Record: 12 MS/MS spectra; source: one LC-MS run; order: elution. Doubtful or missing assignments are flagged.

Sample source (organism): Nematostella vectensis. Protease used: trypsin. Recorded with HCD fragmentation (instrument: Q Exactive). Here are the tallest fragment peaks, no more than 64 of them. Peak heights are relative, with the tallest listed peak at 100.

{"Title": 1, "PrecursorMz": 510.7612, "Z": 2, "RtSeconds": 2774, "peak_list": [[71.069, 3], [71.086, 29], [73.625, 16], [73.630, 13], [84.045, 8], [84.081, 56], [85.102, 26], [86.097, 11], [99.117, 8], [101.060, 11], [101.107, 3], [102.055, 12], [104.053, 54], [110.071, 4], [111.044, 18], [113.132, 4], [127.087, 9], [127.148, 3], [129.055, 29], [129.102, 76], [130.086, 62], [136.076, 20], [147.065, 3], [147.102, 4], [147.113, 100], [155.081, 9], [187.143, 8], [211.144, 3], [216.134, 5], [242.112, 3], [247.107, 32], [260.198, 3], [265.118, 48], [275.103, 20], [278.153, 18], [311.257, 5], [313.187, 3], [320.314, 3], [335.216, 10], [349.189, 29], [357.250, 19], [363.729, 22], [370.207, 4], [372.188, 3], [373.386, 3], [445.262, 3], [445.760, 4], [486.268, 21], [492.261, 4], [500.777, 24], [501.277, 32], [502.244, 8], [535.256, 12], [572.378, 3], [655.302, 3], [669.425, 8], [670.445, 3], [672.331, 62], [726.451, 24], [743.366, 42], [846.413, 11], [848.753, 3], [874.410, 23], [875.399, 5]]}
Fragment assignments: y1+ (147.113), y2+ (278.153), y3+ (349.189), b6+ (672.331), b7+ (743.366), b7++ (372.188), b8+ (874.410), y1-H2O+ (129.102), y1-NH3+ (130.086), b6-NH3+ (655.302), a8+ (846.413), prec-NH3++ (502.244), imm K-NH3 (84.081), imm L/I (86.097), imm K (101.107), imm M (104.053)
Top candidate: RLTADDAMK
Probability correct: 25%
Lower-ranked matches: RLTDADAMK [10%]

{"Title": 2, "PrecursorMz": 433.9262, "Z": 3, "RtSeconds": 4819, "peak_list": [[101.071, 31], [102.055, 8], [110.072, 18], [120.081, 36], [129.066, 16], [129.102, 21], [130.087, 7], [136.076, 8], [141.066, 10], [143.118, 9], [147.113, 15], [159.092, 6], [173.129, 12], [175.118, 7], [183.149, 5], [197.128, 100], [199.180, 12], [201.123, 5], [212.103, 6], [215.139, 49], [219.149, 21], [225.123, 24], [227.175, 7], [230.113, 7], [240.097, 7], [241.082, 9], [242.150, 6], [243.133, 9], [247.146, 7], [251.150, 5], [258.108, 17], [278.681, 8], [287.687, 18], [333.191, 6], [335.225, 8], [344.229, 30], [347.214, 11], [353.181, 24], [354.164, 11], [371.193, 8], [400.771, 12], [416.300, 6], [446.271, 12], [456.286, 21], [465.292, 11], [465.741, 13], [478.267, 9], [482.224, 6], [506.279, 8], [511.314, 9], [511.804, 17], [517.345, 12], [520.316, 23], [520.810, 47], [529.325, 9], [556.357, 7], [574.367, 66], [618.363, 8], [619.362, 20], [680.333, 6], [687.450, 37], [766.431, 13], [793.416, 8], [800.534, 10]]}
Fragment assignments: no assignments
Top candidate: no peptide assigned

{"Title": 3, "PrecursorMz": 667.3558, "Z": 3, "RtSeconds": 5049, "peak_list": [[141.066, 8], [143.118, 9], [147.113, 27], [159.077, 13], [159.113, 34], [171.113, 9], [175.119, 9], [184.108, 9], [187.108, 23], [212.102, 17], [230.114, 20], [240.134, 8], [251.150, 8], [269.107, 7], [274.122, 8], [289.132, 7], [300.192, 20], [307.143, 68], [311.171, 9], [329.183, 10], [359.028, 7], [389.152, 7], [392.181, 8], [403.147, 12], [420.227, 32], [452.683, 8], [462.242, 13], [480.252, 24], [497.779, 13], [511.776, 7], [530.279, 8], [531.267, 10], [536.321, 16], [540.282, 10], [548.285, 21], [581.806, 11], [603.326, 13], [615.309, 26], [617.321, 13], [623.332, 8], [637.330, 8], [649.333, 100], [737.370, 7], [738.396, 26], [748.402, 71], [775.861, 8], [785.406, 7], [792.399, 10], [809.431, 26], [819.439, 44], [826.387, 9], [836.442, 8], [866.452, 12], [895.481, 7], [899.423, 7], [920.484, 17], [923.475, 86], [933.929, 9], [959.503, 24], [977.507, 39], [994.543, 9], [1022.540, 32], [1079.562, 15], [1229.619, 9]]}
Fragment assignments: no assignments
Top candidate: unknown

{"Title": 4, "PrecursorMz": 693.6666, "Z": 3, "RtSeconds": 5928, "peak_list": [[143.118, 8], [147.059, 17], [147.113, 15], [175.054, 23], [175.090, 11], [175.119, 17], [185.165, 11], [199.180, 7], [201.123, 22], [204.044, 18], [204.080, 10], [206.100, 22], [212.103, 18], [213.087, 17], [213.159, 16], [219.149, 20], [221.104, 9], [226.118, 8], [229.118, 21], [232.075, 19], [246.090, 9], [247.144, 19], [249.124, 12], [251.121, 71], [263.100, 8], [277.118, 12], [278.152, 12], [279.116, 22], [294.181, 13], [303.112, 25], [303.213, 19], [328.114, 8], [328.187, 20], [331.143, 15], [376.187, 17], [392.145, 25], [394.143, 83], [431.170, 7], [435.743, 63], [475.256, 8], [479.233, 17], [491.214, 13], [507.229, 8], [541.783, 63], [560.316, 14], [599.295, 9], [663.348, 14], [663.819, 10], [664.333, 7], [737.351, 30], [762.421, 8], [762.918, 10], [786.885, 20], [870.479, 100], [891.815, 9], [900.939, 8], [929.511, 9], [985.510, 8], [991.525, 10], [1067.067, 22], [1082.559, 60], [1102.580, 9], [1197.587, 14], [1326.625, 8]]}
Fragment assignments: y1+ (147.113), y9+ (1082.559), y9++ (541.783), y10+ (1197.587), y10++ (599.295), y11+ (1326.625), y11++ (663.819)
Top candidate: EGSVVGSHEDVGEHKRDNK
Probability correct: 50%
Lower-ranked matches: none

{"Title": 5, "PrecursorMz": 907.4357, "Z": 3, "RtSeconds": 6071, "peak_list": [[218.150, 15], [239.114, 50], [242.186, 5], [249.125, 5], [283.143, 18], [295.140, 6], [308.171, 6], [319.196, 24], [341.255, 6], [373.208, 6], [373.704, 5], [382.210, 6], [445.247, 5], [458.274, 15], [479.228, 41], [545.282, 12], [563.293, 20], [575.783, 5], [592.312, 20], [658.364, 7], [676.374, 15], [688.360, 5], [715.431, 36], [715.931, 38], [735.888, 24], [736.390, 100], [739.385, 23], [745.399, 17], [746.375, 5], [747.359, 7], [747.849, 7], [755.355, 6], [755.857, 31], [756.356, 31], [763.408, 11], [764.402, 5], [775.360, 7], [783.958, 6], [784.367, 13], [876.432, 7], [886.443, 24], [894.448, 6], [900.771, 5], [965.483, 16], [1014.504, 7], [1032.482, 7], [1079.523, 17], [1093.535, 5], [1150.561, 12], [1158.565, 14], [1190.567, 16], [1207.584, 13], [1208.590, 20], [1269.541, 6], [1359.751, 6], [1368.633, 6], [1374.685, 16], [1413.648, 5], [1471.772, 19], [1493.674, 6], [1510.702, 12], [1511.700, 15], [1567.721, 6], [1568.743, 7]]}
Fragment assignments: no assignments
Top candidate: no peptide assigned

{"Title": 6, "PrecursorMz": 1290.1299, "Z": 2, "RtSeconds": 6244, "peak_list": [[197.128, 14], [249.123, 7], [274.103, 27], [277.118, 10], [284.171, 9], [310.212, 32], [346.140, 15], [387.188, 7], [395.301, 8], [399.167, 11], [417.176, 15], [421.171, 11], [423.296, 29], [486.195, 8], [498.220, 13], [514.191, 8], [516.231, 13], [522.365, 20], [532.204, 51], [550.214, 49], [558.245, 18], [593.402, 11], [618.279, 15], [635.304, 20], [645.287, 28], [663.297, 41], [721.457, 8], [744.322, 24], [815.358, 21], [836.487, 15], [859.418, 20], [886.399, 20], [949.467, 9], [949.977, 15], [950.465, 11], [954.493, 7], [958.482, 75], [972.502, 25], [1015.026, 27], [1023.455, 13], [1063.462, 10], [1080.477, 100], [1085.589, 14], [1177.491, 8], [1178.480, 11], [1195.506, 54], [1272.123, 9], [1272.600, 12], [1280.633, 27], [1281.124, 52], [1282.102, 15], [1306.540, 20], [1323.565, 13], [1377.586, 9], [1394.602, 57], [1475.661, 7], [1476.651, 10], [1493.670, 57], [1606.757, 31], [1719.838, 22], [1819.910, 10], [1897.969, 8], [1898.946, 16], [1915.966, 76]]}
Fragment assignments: no assignments
Top candidate: none found

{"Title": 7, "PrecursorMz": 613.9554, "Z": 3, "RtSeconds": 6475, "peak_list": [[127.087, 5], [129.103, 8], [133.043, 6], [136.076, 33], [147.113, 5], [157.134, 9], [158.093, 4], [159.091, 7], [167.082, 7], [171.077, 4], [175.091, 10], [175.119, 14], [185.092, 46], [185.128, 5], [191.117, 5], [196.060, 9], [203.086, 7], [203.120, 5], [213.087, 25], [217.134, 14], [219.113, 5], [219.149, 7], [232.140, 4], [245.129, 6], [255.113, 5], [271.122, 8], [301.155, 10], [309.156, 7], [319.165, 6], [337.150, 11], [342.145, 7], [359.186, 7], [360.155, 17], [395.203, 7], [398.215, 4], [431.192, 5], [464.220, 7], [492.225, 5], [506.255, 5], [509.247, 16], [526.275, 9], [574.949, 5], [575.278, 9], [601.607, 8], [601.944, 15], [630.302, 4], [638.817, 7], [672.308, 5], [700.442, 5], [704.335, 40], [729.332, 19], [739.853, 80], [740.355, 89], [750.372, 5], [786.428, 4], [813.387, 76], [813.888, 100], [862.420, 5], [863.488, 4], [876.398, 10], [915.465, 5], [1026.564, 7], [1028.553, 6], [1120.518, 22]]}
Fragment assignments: no assignments
Top candidate: unidentified

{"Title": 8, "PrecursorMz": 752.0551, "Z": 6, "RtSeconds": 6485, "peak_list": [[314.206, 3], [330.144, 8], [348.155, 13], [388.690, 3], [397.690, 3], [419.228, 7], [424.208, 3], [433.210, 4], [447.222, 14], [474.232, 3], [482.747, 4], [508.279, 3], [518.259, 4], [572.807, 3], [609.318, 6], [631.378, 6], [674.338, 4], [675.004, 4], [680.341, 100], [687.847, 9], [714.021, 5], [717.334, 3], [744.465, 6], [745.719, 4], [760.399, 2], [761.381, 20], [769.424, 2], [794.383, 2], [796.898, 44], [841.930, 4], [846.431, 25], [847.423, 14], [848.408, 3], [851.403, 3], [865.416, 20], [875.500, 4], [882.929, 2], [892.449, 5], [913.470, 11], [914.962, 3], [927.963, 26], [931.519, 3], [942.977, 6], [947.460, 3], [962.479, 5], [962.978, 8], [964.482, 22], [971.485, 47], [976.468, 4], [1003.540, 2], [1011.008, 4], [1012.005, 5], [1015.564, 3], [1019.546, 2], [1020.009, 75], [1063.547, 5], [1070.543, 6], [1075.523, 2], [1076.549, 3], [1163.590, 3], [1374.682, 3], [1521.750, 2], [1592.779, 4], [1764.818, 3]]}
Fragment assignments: no assignments
Top candidate: no peptide assigned

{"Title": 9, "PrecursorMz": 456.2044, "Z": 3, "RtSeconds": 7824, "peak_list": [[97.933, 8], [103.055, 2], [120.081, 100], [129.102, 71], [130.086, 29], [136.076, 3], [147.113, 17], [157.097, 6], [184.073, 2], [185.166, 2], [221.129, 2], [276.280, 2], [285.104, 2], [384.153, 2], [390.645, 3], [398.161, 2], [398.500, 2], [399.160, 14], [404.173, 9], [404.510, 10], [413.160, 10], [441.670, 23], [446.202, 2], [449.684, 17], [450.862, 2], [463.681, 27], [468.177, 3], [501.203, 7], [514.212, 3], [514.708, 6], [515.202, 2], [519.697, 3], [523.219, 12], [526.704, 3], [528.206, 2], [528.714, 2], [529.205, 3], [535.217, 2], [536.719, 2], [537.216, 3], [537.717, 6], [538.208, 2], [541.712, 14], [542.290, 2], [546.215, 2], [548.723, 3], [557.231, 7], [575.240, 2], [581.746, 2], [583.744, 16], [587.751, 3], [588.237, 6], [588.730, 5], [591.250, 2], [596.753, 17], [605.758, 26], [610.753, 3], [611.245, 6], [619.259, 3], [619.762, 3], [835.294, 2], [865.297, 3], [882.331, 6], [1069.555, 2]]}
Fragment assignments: no assignments
Top candidate: no peptide assigned

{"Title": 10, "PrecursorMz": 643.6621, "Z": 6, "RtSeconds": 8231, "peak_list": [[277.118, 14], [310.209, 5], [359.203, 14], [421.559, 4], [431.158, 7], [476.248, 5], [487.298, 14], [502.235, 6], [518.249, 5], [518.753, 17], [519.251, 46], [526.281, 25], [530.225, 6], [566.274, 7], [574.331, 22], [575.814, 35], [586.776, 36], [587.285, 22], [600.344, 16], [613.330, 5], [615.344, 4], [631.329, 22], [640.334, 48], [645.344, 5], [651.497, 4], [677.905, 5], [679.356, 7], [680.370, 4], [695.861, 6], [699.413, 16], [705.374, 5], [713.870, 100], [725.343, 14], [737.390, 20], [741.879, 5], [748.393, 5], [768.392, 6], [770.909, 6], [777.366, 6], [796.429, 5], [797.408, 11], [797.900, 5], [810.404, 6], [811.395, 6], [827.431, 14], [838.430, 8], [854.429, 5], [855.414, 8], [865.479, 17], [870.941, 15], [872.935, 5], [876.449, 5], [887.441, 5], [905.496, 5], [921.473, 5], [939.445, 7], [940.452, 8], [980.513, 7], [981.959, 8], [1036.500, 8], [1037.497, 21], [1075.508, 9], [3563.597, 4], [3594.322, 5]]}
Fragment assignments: no assignments
Top candidate: none found

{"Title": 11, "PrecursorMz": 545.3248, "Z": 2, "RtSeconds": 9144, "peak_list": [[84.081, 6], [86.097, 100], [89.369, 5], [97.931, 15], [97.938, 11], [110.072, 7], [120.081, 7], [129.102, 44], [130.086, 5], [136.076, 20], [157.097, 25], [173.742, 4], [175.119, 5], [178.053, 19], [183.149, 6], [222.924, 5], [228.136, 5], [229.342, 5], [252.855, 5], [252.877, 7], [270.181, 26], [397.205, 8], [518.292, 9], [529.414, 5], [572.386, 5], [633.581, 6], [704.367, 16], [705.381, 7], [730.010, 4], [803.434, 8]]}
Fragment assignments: no assignments
Top candidate: none found

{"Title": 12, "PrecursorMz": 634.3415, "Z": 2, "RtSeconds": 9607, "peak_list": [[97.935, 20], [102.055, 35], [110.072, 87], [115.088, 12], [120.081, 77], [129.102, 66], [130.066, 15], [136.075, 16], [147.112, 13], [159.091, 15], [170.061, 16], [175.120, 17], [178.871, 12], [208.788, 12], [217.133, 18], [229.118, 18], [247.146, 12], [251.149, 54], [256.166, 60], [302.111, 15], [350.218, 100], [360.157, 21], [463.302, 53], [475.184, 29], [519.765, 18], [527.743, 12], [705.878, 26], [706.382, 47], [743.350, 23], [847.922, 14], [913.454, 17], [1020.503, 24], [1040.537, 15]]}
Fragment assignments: no assignments
Top candidate: unidentified